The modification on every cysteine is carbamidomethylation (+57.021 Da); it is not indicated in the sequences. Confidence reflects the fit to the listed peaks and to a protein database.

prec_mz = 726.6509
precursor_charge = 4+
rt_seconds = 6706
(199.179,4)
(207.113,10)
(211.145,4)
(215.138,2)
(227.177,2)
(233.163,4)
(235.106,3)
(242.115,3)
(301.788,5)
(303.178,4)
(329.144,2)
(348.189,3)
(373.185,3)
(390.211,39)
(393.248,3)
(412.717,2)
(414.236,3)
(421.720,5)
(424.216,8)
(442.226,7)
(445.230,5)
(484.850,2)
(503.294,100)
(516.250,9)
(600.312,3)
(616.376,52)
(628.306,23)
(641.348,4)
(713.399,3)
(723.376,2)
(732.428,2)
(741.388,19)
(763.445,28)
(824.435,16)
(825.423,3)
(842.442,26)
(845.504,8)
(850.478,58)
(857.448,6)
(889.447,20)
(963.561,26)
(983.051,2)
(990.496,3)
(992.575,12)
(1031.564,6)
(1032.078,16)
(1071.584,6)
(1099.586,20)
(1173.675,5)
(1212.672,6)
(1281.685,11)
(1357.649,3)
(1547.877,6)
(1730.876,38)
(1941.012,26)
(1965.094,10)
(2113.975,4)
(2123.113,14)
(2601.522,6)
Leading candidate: PGSSLWLTPPPSHPLYPILSFLISQR
Confidence: 0.99
Other contenders: none found
Mods: none
Theoretical neutral mass: 2902.5745 Da
Precursor error: -0.0 ppm
Intensity explained: 75%
Bond coverage: 15 of 25
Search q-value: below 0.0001
Protein match: 2',3'-cyclic-nucleotide 3'-phosphodiesterase (SMACR_03260, A0A8S9A1P6)
Location: 2-27
Species: Sordaria macrospora
Neutral mass: 2902.574 Da
Order not shown by the fragments: P1-S3, P10-Y16, P17-I18, Q25-R26
Marked peaks: 503.294: y4, 850.478: y7, 616.376: y5, 390.211: y3, 1730.876: b16, 763.445: y6, 842.442: b8, 1941.012: b18, 963.561: y8, 628.306: b6, 741.388: b7, 824.435: b8-H2O, 2123.113: b20-H2O, 1965.094: y17, 207.113: int(SF-CO), 424.216: b5-H2O, 442.226: b5, 1031.564: y18²⁺, 303.178: y2, 211.145: int(PL), 235.106: int(SF), 713.399: a7, 373.185: y3-NH3, 348.189: int(LSF), 600.312: a6, 242.115: b3, 414.236: a5, 723.376: b7-H2O, 329.144: b4, 983.051: y17²⁺, 215.138: int(LT)

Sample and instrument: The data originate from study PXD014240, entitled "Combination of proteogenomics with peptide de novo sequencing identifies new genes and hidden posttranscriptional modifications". Sample from Sordaria macrospora. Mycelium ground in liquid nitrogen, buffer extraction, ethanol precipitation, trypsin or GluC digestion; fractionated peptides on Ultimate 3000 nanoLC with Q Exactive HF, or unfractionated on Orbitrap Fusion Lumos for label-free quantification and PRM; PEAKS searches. The sample: strain: R19027 (wild type); genotype: wild type; genome: PRJNA391581; material: mycelium; time: 7 days; medium: BMM liquid medium; method: trypsin digestion, pH 8. The digest was prepared with trypsin.